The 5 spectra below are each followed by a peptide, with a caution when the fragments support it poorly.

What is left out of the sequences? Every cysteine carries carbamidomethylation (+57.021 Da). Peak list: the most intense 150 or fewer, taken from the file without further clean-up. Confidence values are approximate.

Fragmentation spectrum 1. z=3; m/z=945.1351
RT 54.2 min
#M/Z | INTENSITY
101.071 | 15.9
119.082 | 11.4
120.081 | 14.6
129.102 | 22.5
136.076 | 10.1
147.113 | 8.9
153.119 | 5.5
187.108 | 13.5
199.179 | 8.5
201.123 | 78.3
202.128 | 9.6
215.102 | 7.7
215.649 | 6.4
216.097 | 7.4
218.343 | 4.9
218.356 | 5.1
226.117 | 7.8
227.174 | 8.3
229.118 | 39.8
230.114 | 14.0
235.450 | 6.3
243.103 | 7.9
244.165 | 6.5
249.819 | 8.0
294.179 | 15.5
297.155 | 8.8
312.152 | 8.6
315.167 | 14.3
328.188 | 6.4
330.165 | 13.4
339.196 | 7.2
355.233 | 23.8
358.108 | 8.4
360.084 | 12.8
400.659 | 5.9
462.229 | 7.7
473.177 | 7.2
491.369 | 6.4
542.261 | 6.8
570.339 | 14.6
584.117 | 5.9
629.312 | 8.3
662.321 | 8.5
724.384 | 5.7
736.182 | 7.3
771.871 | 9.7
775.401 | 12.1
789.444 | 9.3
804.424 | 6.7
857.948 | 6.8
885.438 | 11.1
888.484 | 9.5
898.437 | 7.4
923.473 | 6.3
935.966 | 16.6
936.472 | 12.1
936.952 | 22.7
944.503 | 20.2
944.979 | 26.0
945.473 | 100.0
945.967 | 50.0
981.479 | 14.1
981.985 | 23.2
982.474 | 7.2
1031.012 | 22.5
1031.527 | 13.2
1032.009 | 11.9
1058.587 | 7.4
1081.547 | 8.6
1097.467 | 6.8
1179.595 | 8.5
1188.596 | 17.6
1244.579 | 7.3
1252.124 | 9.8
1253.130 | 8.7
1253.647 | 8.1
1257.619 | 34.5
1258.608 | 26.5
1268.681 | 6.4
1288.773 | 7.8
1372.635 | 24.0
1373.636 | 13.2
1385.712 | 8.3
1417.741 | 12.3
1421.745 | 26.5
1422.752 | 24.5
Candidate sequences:
  DLTQN(deam)TVVSINFKDPQFAEDYIFK	0.65
  DLTQNTVVSIN(deam)FKDPQFAEDYIFK	0.20
  something else	0.15
Protein match: 5'-3' exoribonuclease 2 (XRN2, Q9H0D6)
Fragment ions, taking the likeliest candidate: 101.071 is immonium Q, 120.081 is immonium F, 129.102 is y(1)-18, 136.076 is immonium Y, 147.113 is y(1), 201.123 is a(2), 202.128 is a(2) 13C, 229.118 is b(2), 294.179 is y(2), 297.155 is int SIN-18, 312.152 is b(3)-18, 315.167 is int SIN, 330.165 is b(3), 570.339 is y(4), 629.312 is y(10)^2, 885.438 is y(7), 981.479 is y(16)^2, 981.985 is y(16)^2 13C, 1031.012 is y(17)^2, 1179.595 is y(20)-18^2, 1188.596 is y(20)^2, 1257.619 is y(10), 1372.635 is y(11), 1373.636 is y(11) 13C

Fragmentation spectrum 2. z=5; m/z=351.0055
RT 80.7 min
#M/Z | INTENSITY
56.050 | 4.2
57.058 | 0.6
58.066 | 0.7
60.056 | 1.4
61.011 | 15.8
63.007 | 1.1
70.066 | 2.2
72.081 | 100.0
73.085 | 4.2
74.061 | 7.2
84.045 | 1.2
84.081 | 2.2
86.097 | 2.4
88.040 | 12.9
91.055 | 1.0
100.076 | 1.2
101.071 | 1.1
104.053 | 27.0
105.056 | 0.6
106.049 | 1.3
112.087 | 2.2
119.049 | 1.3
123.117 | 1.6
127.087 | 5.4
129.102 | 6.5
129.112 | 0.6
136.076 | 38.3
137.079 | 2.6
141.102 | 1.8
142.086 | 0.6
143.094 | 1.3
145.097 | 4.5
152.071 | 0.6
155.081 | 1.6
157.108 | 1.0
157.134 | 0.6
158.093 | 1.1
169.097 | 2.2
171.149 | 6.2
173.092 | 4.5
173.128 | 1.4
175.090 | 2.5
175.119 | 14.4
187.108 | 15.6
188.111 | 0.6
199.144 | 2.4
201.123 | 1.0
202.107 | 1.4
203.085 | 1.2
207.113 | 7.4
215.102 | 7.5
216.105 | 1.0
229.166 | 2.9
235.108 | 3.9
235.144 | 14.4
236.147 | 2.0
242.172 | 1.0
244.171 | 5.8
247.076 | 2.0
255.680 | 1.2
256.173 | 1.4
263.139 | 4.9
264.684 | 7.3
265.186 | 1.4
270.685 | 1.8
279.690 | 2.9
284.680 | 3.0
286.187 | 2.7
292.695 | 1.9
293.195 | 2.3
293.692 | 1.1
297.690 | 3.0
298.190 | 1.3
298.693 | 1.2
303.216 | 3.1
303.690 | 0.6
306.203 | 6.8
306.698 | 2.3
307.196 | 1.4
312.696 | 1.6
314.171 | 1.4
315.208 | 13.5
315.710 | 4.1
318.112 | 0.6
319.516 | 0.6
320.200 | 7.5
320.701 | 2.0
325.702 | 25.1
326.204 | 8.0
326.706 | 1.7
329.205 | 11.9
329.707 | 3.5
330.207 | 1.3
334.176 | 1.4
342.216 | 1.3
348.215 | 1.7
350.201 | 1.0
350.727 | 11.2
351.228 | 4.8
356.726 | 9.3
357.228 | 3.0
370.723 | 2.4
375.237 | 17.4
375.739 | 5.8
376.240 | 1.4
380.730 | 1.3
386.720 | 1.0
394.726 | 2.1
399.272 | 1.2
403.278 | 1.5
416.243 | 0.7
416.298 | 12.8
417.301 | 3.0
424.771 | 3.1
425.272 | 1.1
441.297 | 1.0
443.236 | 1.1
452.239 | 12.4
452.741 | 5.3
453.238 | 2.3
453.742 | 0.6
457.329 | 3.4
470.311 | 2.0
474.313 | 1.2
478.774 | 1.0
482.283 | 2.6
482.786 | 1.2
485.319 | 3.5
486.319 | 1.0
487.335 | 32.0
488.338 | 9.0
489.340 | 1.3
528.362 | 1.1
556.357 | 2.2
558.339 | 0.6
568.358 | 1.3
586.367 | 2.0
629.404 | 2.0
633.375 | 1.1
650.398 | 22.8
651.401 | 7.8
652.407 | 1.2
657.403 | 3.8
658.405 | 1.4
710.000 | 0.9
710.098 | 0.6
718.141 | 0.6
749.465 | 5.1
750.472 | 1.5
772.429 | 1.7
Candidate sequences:
  RKTVTAMDVVYALKR	0.99
Precursor error: -0.7 ppm; Share of listed intensity explained: 76%; Protein match: Histone H4 (H4C1, P62805); Order not shown by the fragments: R1-V4
Fragment ions: 72.081 is immonium V, 73.085 is immonium V 13C, 74.061 is immonium T, 84.081 is immonium K-17, 86.097 is immonium L/I, 88.040 is immonium D, 104.053 is immonium M, 105.056 is immonium M 13C, 112.087 is immonium R-17, 129.112 is a(1), 136.076 is immonium Y, 137.079 is immonium Y 13C, 145.097 is int TA-28, 155.081 is int TA-18, 157.108 is y(1)-18, 158.093 is y(1)-17, 171.149 is int VV-28, 173.092 is int TA, 173.128 is int TV-28, 175.090 is int AM-28, 175.119 is y(1), 187.108 is int DV-28, 188.111 is int DV-28 13C, 199.144 is int VV, 201.123 is int TV, 203.085 is int AM, 207.113 is int YA-28, 215.102 is int DV, 216.105 is int DV 13C, 235.108 is int YA, 235.144 is int VY-28, 236.147 is int VY-28 13C, 244.171 is y(4)^2, 247.076 is int MD, 263.139 is int VY, 284.680 is b(5)-18^2, 286.187 is y(2)-17, 303.216 is y(2), 314.171 is int DVV, 318.112 is int AMD, 320.200 is b(6)-18^2, 320.701 is b(6)-18^2 13C, 325.702 is y(5)^2, 326.204 is y(5)^2 13C, 326.706 is y(5)^2 13C2, 329.205 is b(6)^2, 329.707 is b(6)^2 13C, 330.207 is b(6)^2 13C2, 334.176 is int VYA, 375.237 is y(6)^2, 375.739 is y(6)^2 13C, 376.240 is y(6)^2 13C2, 394.726 is b(7)^2, 399.272 is y(3)-17, 416.298 is y(3), 417.301 is y(3) 13C, 424.771 is y(7)^2, 425.272 is y(7)^2 13C, 443.236 is b(8)-18^2, 452.239 is b(8)^2, 452.741 is b(8)^2 13C, 470.311 is y(4)-17, 482.283 is y(8)^2, 482.786 is y(8)^2 13C, 485.319 is b(4), 486.319 is b(4) 13C, 487.335 is y(4), 488.338 is y(4) 13C, 489.340 is y(4) 13C2, 568.358 is b(5)-18, 586.367 is b(5), 633.375 is y(5)-17, 650.398 is y(5), 651.401 is y(5) 13C, 652.407 is y(5) 13C2, 657.403 is b(6), 658.405 is b(6) 13C, 749.465 is y(6), 750.472 is y(6) 13C

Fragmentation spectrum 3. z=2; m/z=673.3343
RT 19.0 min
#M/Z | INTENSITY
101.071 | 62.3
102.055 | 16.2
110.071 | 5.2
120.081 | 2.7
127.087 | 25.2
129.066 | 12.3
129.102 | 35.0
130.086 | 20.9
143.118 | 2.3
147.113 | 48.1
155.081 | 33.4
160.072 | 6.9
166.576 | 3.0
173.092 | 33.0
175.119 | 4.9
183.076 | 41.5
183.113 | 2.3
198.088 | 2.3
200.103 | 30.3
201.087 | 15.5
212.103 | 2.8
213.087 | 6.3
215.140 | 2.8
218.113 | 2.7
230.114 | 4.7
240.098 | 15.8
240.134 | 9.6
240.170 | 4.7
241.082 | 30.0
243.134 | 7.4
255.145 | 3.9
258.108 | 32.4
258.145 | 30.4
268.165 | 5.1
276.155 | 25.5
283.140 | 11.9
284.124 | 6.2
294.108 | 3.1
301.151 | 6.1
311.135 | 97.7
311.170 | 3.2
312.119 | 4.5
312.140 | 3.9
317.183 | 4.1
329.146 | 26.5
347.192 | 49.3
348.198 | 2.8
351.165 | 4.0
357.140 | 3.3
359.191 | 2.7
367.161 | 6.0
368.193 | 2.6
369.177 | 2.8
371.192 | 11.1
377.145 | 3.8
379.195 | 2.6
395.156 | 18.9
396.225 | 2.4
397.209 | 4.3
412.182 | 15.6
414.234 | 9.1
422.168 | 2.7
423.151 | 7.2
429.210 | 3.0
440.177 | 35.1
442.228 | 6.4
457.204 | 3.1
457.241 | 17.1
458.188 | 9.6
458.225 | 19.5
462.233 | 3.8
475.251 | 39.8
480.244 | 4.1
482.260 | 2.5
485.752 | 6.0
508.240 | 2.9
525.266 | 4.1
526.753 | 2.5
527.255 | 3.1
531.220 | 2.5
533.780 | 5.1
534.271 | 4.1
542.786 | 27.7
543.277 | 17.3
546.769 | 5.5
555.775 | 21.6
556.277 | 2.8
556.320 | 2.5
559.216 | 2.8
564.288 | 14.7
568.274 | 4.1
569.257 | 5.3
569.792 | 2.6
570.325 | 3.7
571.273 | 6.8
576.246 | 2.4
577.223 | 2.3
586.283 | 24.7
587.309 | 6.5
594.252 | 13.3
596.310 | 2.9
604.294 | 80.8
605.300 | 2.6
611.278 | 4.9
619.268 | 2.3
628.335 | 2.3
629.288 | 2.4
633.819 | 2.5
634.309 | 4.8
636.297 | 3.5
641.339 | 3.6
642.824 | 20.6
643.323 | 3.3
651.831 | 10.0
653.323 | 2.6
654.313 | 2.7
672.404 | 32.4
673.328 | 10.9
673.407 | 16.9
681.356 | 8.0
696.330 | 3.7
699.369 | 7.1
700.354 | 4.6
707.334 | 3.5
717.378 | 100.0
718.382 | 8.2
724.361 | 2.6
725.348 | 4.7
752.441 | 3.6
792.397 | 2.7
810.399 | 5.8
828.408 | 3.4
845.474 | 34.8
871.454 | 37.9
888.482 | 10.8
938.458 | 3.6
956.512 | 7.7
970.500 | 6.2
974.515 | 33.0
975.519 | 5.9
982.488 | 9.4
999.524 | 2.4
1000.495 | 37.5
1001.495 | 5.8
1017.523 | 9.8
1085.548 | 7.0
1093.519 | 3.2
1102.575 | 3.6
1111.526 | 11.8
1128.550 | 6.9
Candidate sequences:
  EAQEK(carb)LEQAEK	0.98
Precursor error: +1.4 ppm; Share of listed intensity explained: 62%; Protein match: Tropomyosin beta chain (TPM2, P07951); Order not shown by the fragments: E1-A2
Fragment ions: 101.071 is immonium Q, 102.055 is a(1), 129.102 is y(1)-18, 130.086 is y(1)-17, 147.113 is y(1), 173.092 is a(2), 183.076 is b(2)-18, 200.103 is int AQ, 201.087 is b(2), 215.140 is int LE-28, 230.114 is int QE-28, 240.098 is int QE-18, 243.134 is int LE, 258.108 is int QE, 258.145 is y(2)-18, 276.155 is y(2), 301.151 is a(3), 311.135 is b(3)-18, 312.119 is b(3)-17, 312.140 is b(3)-18 13C, 329.146 is b(3), 347.192 is y(3), 348.198 is y(3) 13C, 359.191 is y(6)^2, 371.192 is int LEQ, 396.225 is int EK(carb)L-18, 414.234 is int EK(carb)L, 429.210 is int QEK(carb), 440.177 is b(4)-18, 442.228 is int LEQA, 457.241 is y(4)-18, 458.188 is b(4), 458.225 is y(4)-17, 475.251 is y(4), 526.753 is b(9)-18^2, 527.255 is b(9)-18^2 13C, 543.277 is int EK(carb)LE, 564.288 is y(9)-18^2, 586.283 is y(5)-18, 604.294 is y(5), 605.300 is y(5) 13C, 611.278 is b(5)-18, 629.288 is b(5), 699.369 is y(6)-18, 700.354 is y(6)-17, 717.378 is y(6), 718.382 is y(6) 13C, 724.361 is b(6)-18, 725.348 is b(6)-17, 871.454 is y(7)-17, 888.482 is y(7), 1000.495 is y(8)-17, 1001.495 is y(8)-17 13C, 1017.523 is y(8), 1128.550 is y(9)-17

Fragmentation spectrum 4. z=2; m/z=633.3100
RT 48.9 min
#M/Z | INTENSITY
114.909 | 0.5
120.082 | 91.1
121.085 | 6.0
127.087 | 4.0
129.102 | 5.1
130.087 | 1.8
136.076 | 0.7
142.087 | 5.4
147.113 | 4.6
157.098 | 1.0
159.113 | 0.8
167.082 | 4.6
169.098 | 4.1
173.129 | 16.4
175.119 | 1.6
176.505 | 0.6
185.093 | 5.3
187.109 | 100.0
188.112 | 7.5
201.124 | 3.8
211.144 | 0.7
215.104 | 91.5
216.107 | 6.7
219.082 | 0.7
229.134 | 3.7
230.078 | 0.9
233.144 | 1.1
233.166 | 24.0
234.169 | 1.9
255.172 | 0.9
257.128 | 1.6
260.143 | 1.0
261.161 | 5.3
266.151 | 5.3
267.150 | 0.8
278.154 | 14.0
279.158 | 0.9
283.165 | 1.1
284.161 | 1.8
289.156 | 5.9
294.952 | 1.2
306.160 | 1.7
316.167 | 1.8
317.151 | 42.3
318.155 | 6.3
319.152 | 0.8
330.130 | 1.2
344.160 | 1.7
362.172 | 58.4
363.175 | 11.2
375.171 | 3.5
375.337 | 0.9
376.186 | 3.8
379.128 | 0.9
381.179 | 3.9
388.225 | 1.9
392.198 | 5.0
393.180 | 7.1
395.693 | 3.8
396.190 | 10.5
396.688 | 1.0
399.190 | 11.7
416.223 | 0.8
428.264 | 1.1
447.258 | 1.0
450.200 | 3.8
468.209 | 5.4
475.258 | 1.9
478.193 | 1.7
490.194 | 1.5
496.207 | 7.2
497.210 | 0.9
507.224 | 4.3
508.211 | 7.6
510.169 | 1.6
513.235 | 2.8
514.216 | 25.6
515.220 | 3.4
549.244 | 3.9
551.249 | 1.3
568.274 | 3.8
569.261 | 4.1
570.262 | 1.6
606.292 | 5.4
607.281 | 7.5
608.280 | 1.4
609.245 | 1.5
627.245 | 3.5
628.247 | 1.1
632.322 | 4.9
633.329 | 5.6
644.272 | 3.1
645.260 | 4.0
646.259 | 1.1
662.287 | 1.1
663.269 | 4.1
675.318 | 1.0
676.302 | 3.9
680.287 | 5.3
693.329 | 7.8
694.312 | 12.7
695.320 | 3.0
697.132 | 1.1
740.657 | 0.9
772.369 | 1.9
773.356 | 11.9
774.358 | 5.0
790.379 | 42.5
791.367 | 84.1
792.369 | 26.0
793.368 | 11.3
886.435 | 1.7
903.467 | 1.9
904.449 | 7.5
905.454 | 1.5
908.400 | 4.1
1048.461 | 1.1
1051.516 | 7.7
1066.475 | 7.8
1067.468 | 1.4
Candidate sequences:
  DVFLPSVDN(deam)MK	0.99
Precursor error: +3.6 ppm; Share of listed intensity explained: 72%; Protein match: VIP36-like protein (LMAN2L, Q9H0V9); Order not shown by the fragments: D1-V2
Fragment ions: 120.082 is immonium F, 121.085 is immonium F 13C, 129.102 is y(1)-18, 130.087 is y(1)-17, 147.113 is y(1), 157.098 is int PS-28, 167.082 is int PS-18, 185.093 is int PS, 187.109 is a(2), 188.112 is a(2) 13C, 211.144 is int LP, 215.104 is b(2), 216.107 is b(2) 13C, 233.166 is int FL-28, 234.169 is int FL-28 13C, 260.143 is y(2)-18, 261.161 is int FL, 266.151 is int PSV-18, 278.154 is y(2), 279.158 is y(2) 13C, 284.161 is int PSV, 330.130 is int VDN(deam), 344.160 is b(3)-18, 362.172 is b(3), 363.175 is b(3) 13C, 375.171 is y(3)-18, 393.180 is y(3), 396.190 is y(7)^2, 396.688 is y(7)^2 13C, 399.190 is int PSVD, 475.258 is b(4), 490.194 is y(4)-18, 508.211 is y(4), 514.216 is int PSVDN(deam), 515.220 is int PSVDN(deam) 13C, 607.281 is y(5), 608.280 is y(5) 13C, 645.260 is int PSVDN(deam)M, 646.259 is int PSVDN(deam)M 13C, 676.302 is y(6)-18, 694.312 is y(6), 695.320 is y(6) 13C, 773.356 is y(7)-18, 774.358 is y(7)-18 13C, 791.367 is y(7), 792.369 is y(7) 13C, 793.368 is y(7) 13C2, 886.435 is y(8)-18, 904.449 is y(8), 905.454 is y(8) 13C, 1051.516 is y(9)

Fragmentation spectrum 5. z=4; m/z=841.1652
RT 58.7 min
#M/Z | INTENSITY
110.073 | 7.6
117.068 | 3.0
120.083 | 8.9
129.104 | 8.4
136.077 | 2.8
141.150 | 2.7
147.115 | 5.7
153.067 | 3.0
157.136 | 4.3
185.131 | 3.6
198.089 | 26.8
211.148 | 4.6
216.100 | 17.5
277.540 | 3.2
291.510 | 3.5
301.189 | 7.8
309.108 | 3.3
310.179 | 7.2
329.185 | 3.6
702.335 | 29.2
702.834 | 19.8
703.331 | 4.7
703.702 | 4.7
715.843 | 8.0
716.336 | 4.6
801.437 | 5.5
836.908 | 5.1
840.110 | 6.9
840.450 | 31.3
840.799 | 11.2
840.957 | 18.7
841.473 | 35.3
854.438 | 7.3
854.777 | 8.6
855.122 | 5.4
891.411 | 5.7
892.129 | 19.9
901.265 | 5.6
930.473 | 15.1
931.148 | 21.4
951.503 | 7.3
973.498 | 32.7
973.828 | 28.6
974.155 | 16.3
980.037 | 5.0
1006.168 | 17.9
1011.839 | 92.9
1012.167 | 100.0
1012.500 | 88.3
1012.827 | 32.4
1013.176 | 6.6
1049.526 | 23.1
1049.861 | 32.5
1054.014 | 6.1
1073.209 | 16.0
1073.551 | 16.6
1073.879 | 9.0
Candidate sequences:
  GSAIDEDIVTRVAEEMTFFPRDEKIYSDK	0.90
Precursor error: +4.0 ppm; Share of listed intensity explained: 68%; Protein match: Torsin-1B (TOR1B, O14657); Order not shown by the fragments: G1-S2, V9-D28
Fragment ions: 117.068 is a(2), 120.083 is immonium F, 129.104 is y(1)-18, 136.077 is immonium Y, 147.115 is y(1), 157.136 is int AI-28, 185.131 is int AI, 198.089 is b(3)-18, 216.100 is b(3), 301.189 is a(4), 329.185 is b(4), 836.908 is parent-17^4, 854.438 is y(21)^3, 854.777 is y(21)^3 13C, 892.129 is y(22)^3, 930.473 is y(23)^3, 973.498 is y(24)^3, 973.828 is y(24)^3 13C, 974.155 is y(24)^3 13C2, 1011.839 is y(25)^3, 1012.167 is y(25)^3 13C, 1012.500 is y(25)^3 13C2, 1012.827 is y(25)^3 13C3, 1049.526 is y(26)^3, 1049.861 is y(26)^3 13C, 1073.209 is y(27)^3, 1073.551 is y(27)^3 13C, 1073.879 is y(27)^3 13C2

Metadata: The analysed material came from Homo sapiens. The peptides result from digestion with trypsin. The technique used to fragment the peptides was HCD.